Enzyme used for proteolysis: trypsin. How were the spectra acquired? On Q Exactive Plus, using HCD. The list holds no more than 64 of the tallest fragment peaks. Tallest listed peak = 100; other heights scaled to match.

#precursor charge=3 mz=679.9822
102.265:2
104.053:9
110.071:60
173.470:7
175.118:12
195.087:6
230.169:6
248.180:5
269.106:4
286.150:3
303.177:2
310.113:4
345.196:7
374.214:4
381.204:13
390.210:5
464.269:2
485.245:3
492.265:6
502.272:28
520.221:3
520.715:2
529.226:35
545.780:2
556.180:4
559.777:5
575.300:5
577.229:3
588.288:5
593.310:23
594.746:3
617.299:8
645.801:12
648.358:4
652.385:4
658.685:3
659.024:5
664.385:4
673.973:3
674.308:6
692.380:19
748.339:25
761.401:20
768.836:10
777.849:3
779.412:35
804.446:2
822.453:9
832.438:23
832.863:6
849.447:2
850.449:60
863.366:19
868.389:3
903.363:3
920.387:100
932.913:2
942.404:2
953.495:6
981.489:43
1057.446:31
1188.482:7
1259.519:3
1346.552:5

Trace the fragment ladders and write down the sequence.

The neutral mass is 2036.925 Da for the 3+ precursor at m/z 679.9822.

Series: y; read from: C-terminus; start: water plus a proton (19.018):
y1 175.118: +156.100 = R
y2 303.177: +128.059 = Q
y3 374.214: +71.037 = A
y4 502.272: +128.058 = Q
y5 617.299: +115.027 = D
y6 748.339: +131.040 = M
y7 863.366: +115.027 = D
y8 920.387: +57.021 = G
y9 1057.446: +137.059 = H
y10 1188.482: +131.036 = M
y11 1259.519: +71.037 = A
y12 1346.552: +87.033 = S
From the last y ion up to MH+: 691.38 = a gap (residues unknown)

Reading the b ions from the N-terminus, with a proton (1.007) as the start:
b1 345.196: +344.189 = D with the terminal +229.16
b2 492.265: +147.069 = F
b3 593.310: +101.045 = T
b4 692.380: +99.070 = V
b5 779.412: +87.032 = S
b6 850.449: +71.037 = A
b7 981.489: +131.040 = M

Peptide matched to the spectrum: [TMT6plex]-DFTVSAMHGDMDQAQR, computed mass 2036.925 Da.

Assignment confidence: secure, 99%
Peak labels:
920.387 y8
110.071 immonium H
850.449 b6
981.489 b7
779.412 b5
529.226 y9(2+)
1057.446 y9
502.272 y4
748.339 y6
593.310 b3
832.438 b6-H2O
761.401 b5-H2O
692.380 b4
863.366 y7
645.801 b10(2+)
175.118 y1
768.836 b12(2+)
822.453 a6
104.053 immonium M
617.299 y5
345.196 b1
1188.482 y10
230.169 cleaved tag
492.265 b2
195.087 int. HG
953.495 a7
832.863 b13(2+)
674.308 parent-NH3(3+)
559.777 b8(2+)
575.300 b3-H2O
1346.552 y12
588.288 b9(2+)
310.113 int. HGD
664.385 a4
269.106 int. MH
374.214 y3
594.746 y10(2+)
903.363 y8-NH3
286.150 y2-NH3
673.973 parent-H2O(3+)
868.389 b14(2+)
520.221 y9-H2O(2+)
1259.519 y11
485.245 y4-NH3
303.177 y2
520.715 y9-NH3(2+)
464.269 a2